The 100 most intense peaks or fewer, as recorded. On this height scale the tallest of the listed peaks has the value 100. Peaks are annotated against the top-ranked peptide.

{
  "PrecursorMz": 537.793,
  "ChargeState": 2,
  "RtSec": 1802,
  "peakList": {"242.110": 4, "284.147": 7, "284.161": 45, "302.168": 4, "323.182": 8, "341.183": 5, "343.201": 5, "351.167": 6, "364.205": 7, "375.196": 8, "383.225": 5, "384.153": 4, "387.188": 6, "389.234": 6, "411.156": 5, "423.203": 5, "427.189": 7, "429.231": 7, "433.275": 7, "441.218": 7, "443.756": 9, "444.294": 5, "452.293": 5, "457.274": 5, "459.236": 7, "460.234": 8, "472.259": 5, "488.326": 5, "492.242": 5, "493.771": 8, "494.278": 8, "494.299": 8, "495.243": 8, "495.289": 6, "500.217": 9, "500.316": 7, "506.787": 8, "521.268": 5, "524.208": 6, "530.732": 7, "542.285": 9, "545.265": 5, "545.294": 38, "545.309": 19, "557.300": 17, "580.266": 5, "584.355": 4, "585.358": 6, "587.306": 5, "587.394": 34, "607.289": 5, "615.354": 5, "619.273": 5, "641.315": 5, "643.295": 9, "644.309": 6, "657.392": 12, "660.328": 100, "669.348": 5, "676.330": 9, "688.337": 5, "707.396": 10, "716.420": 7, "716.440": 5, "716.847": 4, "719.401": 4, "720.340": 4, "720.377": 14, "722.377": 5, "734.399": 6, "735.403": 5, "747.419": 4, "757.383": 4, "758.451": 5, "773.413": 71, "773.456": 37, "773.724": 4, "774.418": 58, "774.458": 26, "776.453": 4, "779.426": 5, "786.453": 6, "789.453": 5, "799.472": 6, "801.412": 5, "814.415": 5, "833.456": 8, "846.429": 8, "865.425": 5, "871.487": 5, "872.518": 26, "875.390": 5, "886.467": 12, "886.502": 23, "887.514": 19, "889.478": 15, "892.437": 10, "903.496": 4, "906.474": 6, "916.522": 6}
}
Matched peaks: b3-H2O = 284.161, b3 = 302.168, y3 = 375.196, y8 2+ = 443.756, y9 2+ = 494.278, y5 = 545.309, b6 = 587.306, y6-NH3 = 643.295, y6 = 660.328, y7 = 773.413, y7 13C = 774.418, y8 = 886.502
Putative peptide: STLLN(+0.98)GLAER, 0.99
PTMs: deamidation on N5; Theoretical neutral mass: 1073.5717 Da; Matched intensity: 34%; Backbone bonds with an ion: 7 of 9; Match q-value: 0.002; From protein: tRNA modification GTPase MnmE (mnmE, B8GW34); Organism: Caulobacter vibrioides; Order not shown by the fragments: A8-R10

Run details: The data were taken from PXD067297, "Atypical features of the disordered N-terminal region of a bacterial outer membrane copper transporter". Material from Caulobacter vibrioides NA1000 was analysed. Protease for the digest: trypsin. The mass spectrometer was timsTOF Pro.